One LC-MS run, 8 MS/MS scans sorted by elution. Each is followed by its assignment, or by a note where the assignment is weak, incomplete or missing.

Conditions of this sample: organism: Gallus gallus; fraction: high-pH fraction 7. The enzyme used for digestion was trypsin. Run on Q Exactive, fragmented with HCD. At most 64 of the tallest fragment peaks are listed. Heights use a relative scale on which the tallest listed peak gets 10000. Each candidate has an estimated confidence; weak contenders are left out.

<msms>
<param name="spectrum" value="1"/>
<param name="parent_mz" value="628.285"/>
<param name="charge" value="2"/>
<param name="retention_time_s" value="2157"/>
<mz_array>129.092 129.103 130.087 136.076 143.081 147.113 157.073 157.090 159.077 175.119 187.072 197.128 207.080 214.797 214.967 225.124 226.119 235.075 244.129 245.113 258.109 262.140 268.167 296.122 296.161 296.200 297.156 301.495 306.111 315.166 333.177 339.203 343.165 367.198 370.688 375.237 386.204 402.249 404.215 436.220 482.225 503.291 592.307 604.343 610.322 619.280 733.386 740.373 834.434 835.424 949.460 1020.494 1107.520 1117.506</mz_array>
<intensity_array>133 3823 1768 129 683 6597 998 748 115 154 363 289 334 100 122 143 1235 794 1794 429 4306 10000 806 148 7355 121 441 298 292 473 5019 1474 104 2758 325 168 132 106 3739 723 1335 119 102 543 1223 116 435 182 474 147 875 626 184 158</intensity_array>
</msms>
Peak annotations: 175.12 = y1 +R | 375.24 = y3 +LS | 503.29 = y4 +Q | 604.34 = y5 +T | 733.39 = y6 +E | 367.20 = y6++ | 834.43 = y7 +T | 949.46 = y8 +D | 1020.49 = y9 +A | 1107.52 = y10 +S | 235.08 = b2 +M(+15.99)S | 306.11 = b3 +A | 207.08 = a2 | 619.28 = precursor-NH3++
Likeliest peptide: M(+15.99)SADTETQLSR at M+1 (highly likely)
Mods: oxidation on M1; Theoretical neutral mass: 1253.5558 Da; Backbone bonds with an ion: 9 of 10

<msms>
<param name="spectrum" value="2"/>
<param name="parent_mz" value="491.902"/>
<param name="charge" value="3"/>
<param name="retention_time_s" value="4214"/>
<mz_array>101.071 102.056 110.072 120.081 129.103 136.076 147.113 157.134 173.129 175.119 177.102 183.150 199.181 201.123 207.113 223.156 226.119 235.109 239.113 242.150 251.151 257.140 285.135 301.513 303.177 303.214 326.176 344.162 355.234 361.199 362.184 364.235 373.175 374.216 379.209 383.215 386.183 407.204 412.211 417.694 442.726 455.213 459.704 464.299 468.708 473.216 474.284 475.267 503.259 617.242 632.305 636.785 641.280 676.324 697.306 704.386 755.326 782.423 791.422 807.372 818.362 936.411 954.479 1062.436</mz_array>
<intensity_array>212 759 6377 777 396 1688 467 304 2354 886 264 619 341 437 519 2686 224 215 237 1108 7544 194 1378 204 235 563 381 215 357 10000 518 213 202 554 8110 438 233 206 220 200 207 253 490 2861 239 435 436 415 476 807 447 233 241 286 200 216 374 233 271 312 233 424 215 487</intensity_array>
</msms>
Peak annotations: 175.12 = y1 +R | 303.18 = y2 +Q | 374.22 = y3 +A | 503.26 = y4 +E | 632.31 = y5 +E | 818.36 = y7 +GE | 1062.44 = y9 +DE | 636.79 = y11++ +PL | 201.12 = b2 +SI | 173.13 = a2 | 101.07 = Q immonium | 102.06 = E immonium
Likeliest peptide: SIPLDEGEEEAQR at M+1 (highly likely)
Mods: none; Theoretical neutral mass: 1471.6791 Da; Backbone bonds with an ion: 8 of 12

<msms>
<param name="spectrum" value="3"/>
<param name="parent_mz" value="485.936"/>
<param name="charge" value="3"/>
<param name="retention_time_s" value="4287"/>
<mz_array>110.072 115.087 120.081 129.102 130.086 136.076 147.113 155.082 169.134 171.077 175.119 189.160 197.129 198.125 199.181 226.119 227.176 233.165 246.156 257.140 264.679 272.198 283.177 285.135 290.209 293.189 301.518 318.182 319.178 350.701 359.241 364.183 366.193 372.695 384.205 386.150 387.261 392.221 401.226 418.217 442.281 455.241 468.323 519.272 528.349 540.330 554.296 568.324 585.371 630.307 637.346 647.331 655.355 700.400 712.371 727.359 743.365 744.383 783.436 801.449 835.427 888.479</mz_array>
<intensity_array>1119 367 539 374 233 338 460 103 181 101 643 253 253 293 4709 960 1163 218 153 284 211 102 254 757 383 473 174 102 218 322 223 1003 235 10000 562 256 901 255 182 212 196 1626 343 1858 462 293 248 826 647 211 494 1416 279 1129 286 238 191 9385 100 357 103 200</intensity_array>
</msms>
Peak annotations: none
Likeliest peptide: no confident match

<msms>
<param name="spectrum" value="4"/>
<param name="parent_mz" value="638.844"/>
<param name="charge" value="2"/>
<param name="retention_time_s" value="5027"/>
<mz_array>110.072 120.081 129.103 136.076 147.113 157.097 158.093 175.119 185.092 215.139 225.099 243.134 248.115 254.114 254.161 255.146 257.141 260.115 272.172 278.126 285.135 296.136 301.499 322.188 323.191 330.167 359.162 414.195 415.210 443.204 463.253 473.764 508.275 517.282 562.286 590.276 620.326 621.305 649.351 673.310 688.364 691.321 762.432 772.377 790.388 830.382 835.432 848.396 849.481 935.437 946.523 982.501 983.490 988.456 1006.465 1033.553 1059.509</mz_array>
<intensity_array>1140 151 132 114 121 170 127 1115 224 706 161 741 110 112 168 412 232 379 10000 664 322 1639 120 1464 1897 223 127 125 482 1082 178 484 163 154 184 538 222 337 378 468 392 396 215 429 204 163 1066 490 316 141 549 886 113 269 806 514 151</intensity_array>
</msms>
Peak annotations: 147.11 = y1 +K | 463.25 = y5 | 649.35 = y7 +SV | 762.43 = y8 +L | 946.52 = y10 +PS | 473.76 = y10++ | 1033.55 = y11 +S | 517.28 = y11++ | 243.13 = b2 +LE | 330.17 = b3 +S | 129.10 = y1-H2O | 508.28 = y11-H2O++ | 215.14 = a2
Likeliest peptide: LESPSLSVASASK at M+1 (highly likely)
Mods: none; Theoretical neutral mass: 1274.6718 Da; Backbone bonds with an ion: 6 of 12

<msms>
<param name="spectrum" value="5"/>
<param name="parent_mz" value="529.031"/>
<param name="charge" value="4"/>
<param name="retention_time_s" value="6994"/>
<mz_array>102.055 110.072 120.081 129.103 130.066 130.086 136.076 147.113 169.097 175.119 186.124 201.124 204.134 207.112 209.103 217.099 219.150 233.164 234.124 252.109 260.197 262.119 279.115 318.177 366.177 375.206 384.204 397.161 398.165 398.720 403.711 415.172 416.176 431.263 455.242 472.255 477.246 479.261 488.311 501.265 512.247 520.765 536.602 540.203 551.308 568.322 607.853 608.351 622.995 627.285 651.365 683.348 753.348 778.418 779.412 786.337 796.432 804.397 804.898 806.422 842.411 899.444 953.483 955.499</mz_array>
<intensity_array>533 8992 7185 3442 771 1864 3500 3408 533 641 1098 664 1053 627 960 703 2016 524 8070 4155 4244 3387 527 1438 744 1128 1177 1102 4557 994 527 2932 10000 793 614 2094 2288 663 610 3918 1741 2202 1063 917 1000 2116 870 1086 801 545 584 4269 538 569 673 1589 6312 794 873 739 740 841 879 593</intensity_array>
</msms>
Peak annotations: 147.11 = y1 +K | 260.20 = y2 +L | 488.31 = y4 +ID | 651.37 = y5 +Y | 551.31 = y8++ +KQH(+57.02) | 607.85 = y9++ +L | 623.00 = y15+++ | 384.20 = b3 +FVH | 455.24 = b4 +A | 786.34 = b7 +SED | 129.10 = y1-H2O | 130.09 = y1-NH3 | 955.50 = y7-H2O | 804.40 = b13-H2O++ | 804.90 = b13-NH3++ | 219.15 = a2 | 102.06 = E immonium | 110.07 = H immonium | 120.08 = F immonium | 136.08 = Y immonium | 608.35 = y9++ isotope
Likeliest peptide: FVHASEDLLKQH(+57.02)YIDLK (about even); or FVHASEDLLK(+57.02)QHYIDLK (less likely)
These differ only in where the modification sits.

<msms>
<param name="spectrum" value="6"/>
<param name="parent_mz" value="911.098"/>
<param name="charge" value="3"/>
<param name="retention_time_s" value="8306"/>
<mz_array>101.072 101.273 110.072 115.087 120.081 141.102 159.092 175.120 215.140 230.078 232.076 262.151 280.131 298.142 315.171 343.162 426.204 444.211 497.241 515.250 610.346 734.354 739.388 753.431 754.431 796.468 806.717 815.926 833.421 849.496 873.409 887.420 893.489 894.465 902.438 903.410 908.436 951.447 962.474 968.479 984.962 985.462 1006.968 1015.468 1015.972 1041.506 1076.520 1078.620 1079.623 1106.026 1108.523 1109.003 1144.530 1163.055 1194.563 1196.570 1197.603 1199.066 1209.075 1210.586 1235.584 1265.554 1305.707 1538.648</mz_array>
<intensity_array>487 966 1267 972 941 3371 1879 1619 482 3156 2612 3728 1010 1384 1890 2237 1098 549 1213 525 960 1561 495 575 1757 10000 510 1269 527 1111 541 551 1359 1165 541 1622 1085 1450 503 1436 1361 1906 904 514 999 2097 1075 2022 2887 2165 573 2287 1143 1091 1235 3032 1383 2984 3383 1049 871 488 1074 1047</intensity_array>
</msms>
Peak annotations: 175.12 = y1 +R | 262.15 = y2 +S | 734.35 = y6 | 833.42 = y7 +V | 962.47 = y8 +E | 1196.57 = y10 +PH | 908.44 = y15++ | 1209.08 = y20++ | 315.17 = b2 +K(+57.02)E | 1235.58 = b20++ | 298.14 = b2-NH3 | 110.07 = H immonium | 120.08 = F immonium
Likeliest peptide: K(+57.02)EPFDLEAFYTHPHEVPYPDSR (less likely)

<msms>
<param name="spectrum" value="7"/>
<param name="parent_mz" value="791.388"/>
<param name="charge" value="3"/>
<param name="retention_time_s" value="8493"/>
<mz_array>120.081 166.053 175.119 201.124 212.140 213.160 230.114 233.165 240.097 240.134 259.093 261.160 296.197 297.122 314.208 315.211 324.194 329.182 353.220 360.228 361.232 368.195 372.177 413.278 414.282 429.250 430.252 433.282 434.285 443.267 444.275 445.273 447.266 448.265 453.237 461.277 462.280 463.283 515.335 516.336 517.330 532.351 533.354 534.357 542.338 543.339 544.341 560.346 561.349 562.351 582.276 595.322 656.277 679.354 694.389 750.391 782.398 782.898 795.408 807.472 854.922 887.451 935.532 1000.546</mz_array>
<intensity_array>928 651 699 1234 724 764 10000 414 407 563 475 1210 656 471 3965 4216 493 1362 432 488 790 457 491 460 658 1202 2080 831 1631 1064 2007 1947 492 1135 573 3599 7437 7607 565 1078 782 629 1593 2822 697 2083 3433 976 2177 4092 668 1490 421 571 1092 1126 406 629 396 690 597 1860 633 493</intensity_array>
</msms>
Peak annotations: 175.12 = y1 +R | 595.32 = y5 | 694.39 = y6 +V | 807.47 = y7 +L | 935.53 = y8 +Q | 854.92 = y15++ | 240.10 = b2-H2O | 297.12 = b3-H2O | 230.11 = a2 | 120.08 = F immonium
Likeliest peptide: EQGVTFPSGEM(+15.99)QQQLVGSLYR at M+2 (more likely than not)

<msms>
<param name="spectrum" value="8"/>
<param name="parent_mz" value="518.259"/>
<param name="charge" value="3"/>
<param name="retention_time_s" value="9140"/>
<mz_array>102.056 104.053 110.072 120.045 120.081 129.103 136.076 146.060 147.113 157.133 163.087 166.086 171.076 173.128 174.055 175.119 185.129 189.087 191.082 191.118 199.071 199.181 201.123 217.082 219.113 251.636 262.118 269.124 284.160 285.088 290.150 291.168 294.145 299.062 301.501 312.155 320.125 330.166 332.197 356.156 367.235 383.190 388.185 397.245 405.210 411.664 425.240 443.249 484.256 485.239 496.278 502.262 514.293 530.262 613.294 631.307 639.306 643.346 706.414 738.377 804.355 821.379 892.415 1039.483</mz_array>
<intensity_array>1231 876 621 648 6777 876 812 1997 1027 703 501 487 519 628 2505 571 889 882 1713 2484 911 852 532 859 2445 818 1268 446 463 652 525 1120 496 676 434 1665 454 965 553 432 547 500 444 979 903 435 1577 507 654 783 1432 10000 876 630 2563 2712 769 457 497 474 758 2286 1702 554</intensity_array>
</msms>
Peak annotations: 147.11 = y1 +K | 291.17 = y3 +GS | 405.21 = y4 +N | 502.26 = y5 +P | 251.64 = y5++ | 631.31 = y6 +E | 821.38 = y7 +W(+3.99) | 892.42 = y8 +A | 1039.48 = y9 +F | 217.08 = b2 +ES | 330.17 = b3 +I | 443.25 = b4 +I | 514.29 = b5 +A | 129.10 = y1-H2O | 388.19 = y4-NH3 | 484.26 = y5-H2O | 485.24 = y5-NH3 | 613.29 = y6-H2O | 804.36 = y7-NH3 | 199.07 = b2-H2O | 312.16 = b3-H2O | 425.24 = b4-H2O | 496.28 = b5-H2O | 643.35 = b6-H2O | 102.06 = a1 | 189.09 = a2 | 157.13 = int IA-CO | 173.13 = int SI-CO | 185.13 = int IA | 191.12 = int AF-CO | 201.12 = int SI | 219.11 = int AF | 262.12 = int AW(+3.99) | 269.12 = int PNG | 290.15 = int AFA | 320.13 = int W(+3.99)E | 332.20 = int IAF | 356.16 = int PNGS | 120.08 = F immonium
Likeliest peptide: ESIIAFAW(+3.99)EPNGSK (highly likely)
Mods: oxidation to kynurenine on W8; Theoretical neutral mass: 1551.7569 Da; Backbone bonds with an ion: 11 of 13